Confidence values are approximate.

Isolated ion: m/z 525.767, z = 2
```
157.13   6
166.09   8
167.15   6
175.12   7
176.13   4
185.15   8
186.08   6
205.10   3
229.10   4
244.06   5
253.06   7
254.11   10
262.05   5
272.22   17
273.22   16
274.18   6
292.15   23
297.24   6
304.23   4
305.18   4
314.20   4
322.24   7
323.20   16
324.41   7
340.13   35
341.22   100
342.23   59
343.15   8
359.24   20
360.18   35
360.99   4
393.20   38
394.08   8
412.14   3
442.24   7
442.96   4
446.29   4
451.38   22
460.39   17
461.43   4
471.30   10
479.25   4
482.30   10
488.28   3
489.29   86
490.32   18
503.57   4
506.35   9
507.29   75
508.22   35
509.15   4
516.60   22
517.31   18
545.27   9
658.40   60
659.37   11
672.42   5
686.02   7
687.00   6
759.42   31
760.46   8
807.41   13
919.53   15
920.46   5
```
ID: RESATITC[+57.0215]L - very high
Modified residues: carbamidomethylation on C8; Elemental formula: C42H75N13O16S; Calculated mass: 1049.5175 Da; Bonds covered: 4 of 8; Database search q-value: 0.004; Measured neutral mass: 1049.519 Da; Order not shown by the fragments: R1-T5
Interpreted peaks:
m/z 292.15: y_2
m/z 393.20: y_3
m/z 394.08: y_3 isotope
m/z 460.39: b_8^2
m/z 488.28: y_4-H2O
m/z 506.35: y_4
m/z 516.60: precursor-H2O^2
m/z 545.27: b_5
m/z 658.40: b_6
m/z 659.37: b_6 isotope
m/z 759.42: b_7
m/z 760.46: b_7 isotope
m/z 919.53: b_8
m/z 920.46: b_8 isotope

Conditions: Sample from Homo sapiens. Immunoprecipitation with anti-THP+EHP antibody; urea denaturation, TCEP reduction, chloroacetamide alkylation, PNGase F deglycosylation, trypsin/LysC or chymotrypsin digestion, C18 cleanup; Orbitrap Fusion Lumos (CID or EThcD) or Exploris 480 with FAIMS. Sample conditions: method: Orbitrap Fusion Lumos, chymotrypsin digest, CID. Proteins were digested with chymotrypsin. Which fragmentation method? CID. The fragment scans are low resolution (about ±0.5 m/z).